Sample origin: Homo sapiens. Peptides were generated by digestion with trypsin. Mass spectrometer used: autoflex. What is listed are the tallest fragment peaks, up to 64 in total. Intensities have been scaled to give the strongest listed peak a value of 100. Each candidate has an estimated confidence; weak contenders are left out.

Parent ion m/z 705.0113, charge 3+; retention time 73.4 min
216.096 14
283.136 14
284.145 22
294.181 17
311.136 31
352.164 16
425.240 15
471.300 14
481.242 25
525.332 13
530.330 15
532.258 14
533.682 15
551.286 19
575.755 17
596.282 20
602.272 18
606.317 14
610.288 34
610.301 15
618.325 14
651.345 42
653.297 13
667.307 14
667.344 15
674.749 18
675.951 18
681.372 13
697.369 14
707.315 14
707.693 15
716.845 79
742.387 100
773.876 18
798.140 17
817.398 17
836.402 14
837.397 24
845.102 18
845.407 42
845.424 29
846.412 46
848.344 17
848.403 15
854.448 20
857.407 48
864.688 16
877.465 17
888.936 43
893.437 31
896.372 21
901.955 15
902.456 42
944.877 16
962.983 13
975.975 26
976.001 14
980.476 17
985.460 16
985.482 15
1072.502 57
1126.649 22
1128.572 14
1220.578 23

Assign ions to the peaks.
y2 294.181; y6 742.387; y7 857.407; y8 985.482; y9 1072.502; y10^2 610.288; y11^2 667.307; y12^2 716.845; y15^2 845.407; y16^2 901.955; b2 311.136; b4 481.242; b6 681.372; b10 1128.572; y15-H2O^2 836.402; y16-NH3^2 893.437; int PDVHF 596.282

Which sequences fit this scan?
YFLGSIVNFSQDPDVHFK
How sure: 99%

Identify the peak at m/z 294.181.
m/z 294.181 corresponds to y2, i.e. the last 2 residues (FK), charge 1+.

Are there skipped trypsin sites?
The peptide contains none.

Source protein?
Clathrin heavy chain 1 (CLTC, Q00610), residues 713 to 730.

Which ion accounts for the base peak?
mz=742.387; ion=y6; description=the last 6 residues (PDVHFK), charge 1+